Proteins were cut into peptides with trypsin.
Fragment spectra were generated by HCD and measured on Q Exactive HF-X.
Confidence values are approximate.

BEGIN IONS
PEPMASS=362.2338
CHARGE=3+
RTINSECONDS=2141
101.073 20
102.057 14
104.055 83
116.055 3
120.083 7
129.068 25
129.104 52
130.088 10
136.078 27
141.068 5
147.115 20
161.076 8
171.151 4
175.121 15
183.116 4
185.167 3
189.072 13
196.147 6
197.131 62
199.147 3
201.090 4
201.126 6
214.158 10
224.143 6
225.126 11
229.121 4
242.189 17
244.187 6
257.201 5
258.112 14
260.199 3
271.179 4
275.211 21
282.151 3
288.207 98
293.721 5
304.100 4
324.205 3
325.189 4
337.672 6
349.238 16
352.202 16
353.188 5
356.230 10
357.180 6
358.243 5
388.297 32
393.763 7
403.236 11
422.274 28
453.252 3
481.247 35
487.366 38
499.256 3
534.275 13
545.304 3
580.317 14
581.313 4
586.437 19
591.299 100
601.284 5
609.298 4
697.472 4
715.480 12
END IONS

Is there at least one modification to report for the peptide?
No modifications to list.

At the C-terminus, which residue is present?
Lysine, i.e. K.

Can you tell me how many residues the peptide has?
Peptide length = 10 residues.

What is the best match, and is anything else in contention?
QLGAEVVLKK
Est. probability: 0.99

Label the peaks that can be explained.
101.073: a1; 102.057: Imm-E; 129.104: y1-H2O; 130.088: y1-NH3; 147.115: y1; 214.158: a2; 224.143: b2-H2O; 225.126: b2-NH3; 244.187: y4 2+; 257.201: y2-H2O; 258.112: int(GAE); 271.179: a3; 275.211: y2; 282.151: b3-NH3; 293.721: y5 2+; 349.238: y6-H2O 2+; 352.202: b4-H2O; 353.188: b4-NH3; 356.230: precursor-H2O 3+; 357.180: int(GAEV); 358.243: y6 2+; 388.297: y3; 393.763: y7 2+; 422.274: y8 2+; 481.247: b5-H2O; 487.366: y4; 499.256: b5; 580.317: b6-H2O; 586.437: y5; 697.472: y6-H2O; 715.480: y6

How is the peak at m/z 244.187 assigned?
The identity of the m/z 244.187 peak is y4 2+: the last 4 residues (VLKK), charge 2+.

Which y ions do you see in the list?
y1, y2, y3, y4, y5, y6, y7 and y8.

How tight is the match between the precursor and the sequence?
Referenced to the computed m/z of 362.2290, the error is +13.2 ppm.

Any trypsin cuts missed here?
1, on the C-terminal side of K9.